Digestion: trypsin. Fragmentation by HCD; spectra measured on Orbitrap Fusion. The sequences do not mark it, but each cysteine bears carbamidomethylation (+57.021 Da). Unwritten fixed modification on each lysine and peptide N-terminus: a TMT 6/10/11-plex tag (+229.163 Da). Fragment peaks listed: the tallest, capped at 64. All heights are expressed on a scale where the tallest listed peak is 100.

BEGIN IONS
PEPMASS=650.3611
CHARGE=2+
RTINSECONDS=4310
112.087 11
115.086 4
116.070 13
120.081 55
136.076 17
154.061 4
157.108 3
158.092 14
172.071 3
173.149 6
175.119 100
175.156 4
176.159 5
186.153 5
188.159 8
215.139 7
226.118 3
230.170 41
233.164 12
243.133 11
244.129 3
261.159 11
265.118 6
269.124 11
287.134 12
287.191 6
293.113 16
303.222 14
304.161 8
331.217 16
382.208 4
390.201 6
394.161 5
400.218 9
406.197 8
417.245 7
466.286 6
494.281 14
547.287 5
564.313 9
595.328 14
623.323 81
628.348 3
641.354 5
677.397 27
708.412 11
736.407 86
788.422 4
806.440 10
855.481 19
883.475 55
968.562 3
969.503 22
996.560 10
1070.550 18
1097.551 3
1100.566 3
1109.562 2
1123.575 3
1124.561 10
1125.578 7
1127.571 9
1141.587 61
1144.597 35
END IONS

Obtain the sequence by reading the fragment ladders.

Precursor neutral mass is 1298.708 Da (m/z 650.3611, charge state 2+).

The y series is read from the C-terminus and starts from water plus a proton (19.018):
y1 175.119: +156.101 = R
y2 304.161: +129.042 = E
y3 417.245: +113.084 = L/I
y4 564.313: +147.068 = F
y5 677.397: +113.084 = L/I
y6 806.440: +129.043 = E
y7 969.503: +163.063 = Y
The gap from the last y ion to the whole peptide (MH+) is 330.21, which corresponds to T with the terminal +229.16

Series: b; read from: N-terminus; start: a proton (1.007):
b1 331.217: +330.210 = T with the terminal +229.16
b2 494.281: +163.064 = Y
b3 623.323: +129.042 = E
b4 736.407: +113.084 = L/I
b5 883.475: +147.068 = F
b6 996.560: +113.085 = L/I
What remains between the final b ion and the whole peptide (MH+, less water)? 285.14 = a gap, perhaps E + R, or V + W

The matched peptide is TYELFLER, calculated mass 1298.707 Da. The ladders do not distinguish L from I.

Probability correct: 0.99
Peak identities:
y1 175.119
y2 304.161
y3 417.245
y4 564.313
y5 677.397
y6 806.440
y7 969.503
b1 331.217
b2 494.281
b3 623.323
b4 736.407
b5 883.475
b6 996.560
y1-H2O 157.108
y1-NH3 158.092
y2-NH3 287.134
y3-NH3 400.218
y4-NH3 547.287
y6-H2O 788.422
a1 303.222
a2 466.286
a3 595.328
a4 708.412
a5 855.481
a6 968.562
precursor-H2O++ 641.354
internal EL-CO 215.139
internal LF-CO 233.164
internal EL 243.133
internal LF 261.159
internal YE-CO 265.118
internal YE 293.113
internal ELF 390.201
internal YEL 406.197
Imm-R-NH3 112.087
Imm-F 120.081
Imm-Y 136.076
cleaved tag 230.170